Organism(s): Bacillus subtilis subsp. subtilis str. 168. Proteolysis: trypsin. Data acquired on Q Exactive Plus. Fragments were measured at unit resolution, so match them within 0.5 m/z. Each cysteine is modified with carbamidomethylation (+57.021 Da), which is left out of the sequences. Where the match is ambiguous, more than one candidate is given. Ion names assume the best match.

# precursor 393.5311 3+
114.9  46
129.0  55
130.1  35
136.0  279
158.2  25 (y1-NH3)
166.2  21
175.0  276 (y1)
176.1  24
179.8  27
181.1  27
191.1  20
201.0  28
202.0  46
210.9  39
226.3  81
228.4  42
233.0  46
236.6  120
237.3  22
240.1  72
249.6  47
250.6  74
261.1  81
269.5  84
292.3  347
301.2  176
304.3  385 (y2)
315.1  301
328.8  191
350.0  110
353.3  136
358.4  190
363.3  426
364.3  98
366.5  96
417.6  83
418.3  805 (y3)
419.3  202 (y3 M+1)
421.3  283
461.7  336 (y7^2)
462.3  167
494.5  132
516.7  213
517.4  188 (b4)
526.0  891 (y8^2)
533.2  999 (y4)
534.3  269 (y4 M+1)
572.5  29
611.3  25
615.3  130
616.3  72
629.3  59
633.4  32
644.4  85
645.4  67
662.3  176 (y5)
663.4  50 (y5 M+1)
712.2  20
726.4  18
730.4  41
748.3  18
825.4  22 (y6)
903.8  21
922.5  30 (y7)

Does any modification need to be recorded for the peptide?
No modifications to list.

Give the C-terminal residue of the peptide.
Residue: arginine (R).

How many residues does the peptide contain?
Number of residues: 9.

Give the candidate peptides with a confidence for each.
- KKPYEDNER | very high

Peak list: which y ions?
y1, y2, y3, y4, y5, y6, y7 and y8.

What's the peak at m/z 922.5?
mz=922.5; ion=y7; description=the last 7 residues (PYEDNER), charge 1+

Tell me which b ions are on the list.
b4.